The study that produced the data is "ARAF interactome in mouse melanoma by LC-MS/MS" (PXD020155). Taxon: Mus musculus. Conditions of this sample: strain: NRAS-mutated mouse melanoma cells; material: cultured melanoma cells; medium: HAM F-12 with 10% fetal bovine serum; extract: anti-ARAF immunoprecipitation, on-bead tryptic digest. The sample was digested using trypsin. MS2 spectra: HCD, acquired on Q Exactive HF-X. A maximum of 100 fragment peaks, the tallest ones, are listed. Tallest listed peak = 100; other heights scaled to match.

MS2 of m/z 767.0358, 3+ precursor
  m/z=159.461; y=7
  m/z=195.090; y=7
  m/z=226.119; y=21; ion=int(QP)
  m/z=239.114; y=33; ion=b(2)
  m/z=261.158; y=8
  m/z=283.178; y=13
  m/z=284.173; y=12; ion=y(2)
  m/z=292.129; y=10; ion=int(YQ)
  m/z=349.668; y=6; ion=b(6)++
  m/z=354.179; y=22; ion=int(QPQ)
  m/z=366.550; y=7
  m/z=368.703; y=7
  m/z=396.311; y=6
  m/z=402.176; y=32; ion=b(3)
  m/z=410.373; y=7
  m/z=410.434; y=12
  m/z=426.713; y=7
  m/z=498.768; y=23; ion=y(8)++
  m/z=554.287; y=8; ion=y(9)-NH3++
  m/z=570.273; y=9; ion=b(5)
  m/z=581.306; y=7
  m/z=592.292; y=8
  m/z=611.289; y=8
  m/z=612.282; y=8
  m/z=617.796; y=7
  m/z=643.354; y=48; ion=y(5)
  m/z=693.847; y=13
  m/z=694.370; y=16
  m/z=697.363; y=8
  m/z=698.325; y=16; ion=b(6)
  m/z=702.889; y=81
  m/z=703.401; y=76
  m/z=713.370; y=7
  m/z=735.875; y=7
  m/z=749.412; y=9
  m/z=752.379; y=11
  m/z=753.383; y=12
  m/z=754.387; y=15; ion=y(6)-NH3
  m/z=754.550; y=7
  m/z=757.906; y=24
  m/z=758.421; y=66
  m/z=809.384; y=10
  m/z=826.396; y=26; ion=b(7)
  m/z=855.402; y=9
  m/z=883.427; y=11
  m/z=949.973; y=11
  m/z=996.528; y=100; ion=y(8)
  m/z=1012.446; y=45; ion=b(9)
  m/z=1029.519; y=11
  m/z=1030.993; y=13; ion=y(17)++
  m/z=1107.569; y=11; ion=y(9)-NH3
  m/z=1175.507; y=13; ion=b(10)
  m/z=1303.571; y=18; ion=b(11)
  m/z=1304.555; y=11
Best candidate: THYPAQQGEYQPQQPVYHK (99%)
PTMs: none
Formula: C104H147N29O31
Monoisotopic mass: 2298.0818 Da
Explained intensity: 48%
Bonds covered: 10 of 18
Observed mass: 2298.086 Da